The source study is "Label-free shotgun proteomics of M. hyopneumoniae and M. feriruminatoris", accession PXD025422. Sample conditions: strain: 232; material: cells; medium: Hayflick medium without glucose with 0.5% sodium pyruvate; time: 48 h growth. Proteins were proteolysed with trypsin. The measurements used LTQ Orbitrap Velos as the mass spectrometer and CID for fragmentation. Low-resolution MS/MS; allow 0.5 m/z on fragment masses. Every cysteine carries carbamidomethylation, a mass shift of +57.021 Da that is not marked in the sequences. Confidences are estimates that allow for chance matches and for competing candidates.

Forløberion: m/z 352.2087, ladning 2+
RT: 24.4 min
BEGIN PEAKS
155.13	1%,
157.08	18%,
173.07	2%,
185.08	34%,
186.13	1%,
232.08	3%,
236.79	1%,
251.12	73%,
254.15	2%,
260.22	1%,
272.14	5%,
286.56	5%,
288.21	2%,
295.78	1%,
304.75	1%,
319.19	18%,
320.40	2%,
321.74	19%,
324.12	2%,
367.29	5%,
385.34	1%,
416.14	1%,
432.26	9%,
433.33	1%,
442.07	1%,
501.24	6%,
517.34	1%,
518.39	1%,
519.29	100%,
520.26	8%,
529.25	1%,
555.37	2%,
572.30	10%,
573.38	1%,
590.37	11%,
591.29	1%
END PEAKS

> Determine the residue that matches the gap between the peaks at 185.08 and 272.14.
Measured gap 87.06 versus residue mass 87.03: a match to serine (S).

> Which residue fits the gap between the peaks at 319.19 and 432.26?
The interval measures 113.07 and matches leucine or isoleucine (L/I), residue mass 113.08.

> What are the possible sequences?
1) IASISGR (confidence 99%)

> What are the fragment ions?
157.08 y1-H2O or a2
185.08 b2
232.08 y2
251.12 y5-H2O(2+)
272.14 b3
319.19 y3
367.29 b4-H2O
432.26 y4
433.33 y4 M+1
501.24 y5-H2O
519.29 y5
520.26 y5 M+1
572.30 y6-H2O
573.38 y6-H2O M+1
590.37 y6
591.29 y6 M+1

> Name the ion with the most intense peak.
The peak at m/z 519.29 comes from y5, that is, the last 5 residues (SISGR), charge 1+.

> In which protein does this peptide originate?
2,3-bisphosphoglycerate-independent phosphoglycerate mutase (gpmI, Q5ZZU2, Mesomycoplasma hyopneumoniae), residues 185 to 191.

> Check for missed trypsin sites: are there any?
Zero missed sites.

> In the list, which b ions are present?
b2 and b3.